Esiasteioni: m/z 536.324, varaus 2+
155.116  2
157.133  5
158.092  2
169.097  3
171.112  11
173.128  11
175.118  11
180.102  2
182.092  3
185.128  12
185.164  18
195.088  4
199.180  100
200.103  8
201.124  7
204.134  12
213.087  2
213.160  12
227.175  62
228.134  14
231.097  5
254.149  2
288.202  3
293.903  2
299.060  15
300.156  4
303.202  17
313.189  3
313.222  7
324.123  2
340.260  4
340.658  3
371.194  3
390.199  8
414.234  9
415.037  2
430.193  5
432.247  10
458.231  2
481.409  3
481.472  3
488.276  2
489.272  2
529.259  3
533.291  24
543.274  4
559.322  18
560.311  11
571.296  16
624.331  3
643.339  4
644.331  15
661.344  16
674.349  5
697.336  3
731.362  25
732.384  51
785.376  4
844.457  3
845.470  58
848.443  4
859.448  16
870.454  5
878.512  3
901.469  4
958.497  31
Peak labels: int(LA-CO) at 157.13, int(LA) at 185.13, a2 at 199.18, int(AQ) at 200.10, y2 at 204.13, int(TE-H2O) at 213.09, b2 at 227.18, int(TE) at 231.10, y3 at 303.20, int(LAQ) at 313.19, b3 at 340.26, y4-H2O at 414.23, int(AQTE) at 430.19, y4 at 432.25, y5 at 533.29, y6-H2O at 643.34, y6-NH3 at 644.33, y6 at 661.34, y7 at 732.38, y8 at 845.47
Possible sequences:
#1 LLLAQTEVGK	confident
PTMs: none
Explained intensity: 57%
From protein: Low specificity L-threonine aldolase (ltaE, Q9HTF1)
Position in protein: 107-116

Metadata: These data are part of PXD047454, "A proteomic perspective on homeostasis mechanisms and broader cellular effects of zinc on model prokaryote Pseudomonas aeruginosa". The biological material was derived from Pseudomonas aeruginosa PAO1. The sample: material: cells; medium: M9 minimal medium; time: 16 h (mid-log phase). The digesting enzyme was trypsin. MS instrument: Q Exactive.